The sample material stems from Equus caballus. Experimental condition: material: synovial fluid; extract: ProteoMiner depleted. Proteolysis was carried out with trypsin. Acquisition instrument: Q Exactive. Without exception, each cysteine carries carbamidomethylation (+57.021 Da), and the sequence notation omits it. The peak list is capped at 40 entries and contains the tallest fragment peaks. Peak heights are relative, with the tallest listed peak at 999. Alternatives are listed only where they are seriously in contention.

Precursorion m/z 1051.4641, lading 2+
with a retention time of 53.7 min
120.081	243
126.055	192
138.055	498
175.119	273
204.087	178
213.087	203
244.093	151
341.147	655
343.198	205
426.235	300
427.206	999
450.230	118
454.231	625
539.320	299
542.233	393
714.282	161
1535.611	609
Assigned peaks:
* 175.119 = y1
* 427.206 = y3
* 542.233 = y4
* 714.282 = y6
* 1535.611 = y13
* 454.231 = b4
* 426.235 = a4
* 213.087 = internal-PD
* 244.093 = internal-DQ
* 341.147 = internal-PDQ
* 120.081 = imm F
Best match: LPDQLPMTEFSEGDN[+0.9840]HDR, probability 90%
Modified residues: deamidation on N15
Formula: C88H132N24O34S
Monoisotopic mass: 2100.9058 Da
Cleavages seen: 6 of 17
Protein match: Clusterin (CLU, Q29482)
Residues: 265-282
Species: Equus caballus
Residues the ladder does not order: L1-Q4, P6-E12, G13-D14, H16-D17